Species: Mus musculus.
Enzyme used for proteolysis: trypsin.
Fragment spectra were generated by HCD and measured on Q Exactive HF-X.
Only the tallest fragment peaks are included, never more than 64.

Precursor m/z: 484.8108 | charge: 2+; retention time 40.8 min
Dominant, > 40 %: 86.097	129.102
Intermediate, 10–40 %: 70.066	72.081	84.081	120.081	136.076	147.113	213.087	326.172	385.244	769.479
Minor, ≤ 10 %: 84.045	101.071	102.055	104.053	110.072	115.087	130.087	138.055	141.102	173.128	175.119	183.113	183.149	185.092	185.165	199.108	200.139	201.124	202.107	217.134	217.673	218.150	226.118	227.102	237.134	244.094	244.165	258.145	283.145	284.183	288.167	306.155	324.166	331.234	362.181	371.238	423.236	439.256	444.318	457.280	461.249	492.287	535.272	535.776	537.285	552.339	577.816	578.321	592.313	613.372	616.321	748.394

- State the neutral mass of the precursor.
  Neutral mass: 967.607 Da; formula: (m/z − 1.00728) × 2.

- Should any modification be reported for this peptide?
  No reportable modification.

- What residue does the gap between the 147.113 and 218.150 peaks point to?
  For a gap of 71.037, the match is alanine (A), with residue mass 71.037.

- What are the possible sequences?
  AKPIDLLAK (firm)

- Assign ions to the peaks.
  * 70.07 = imm(P)
* 84.08 = imm(K-NH3)
* 86.10 = imm(L/I)
* 129.10 = y1-H2O
* 130.09 = y1-NH3
* 147.11 = y1
* 183.11 = b2-NH3
* 200.14 = b2
* 201.12 = y2-NH3
* 218.15 = y2
* 326.17 = PID internal
* 331.23 = y3
* 385.24 = y7^2
* 439.26 = PIDL internal
* 444.32 = y4
* 552.34 = PIDLL internal
* 769.48 = y7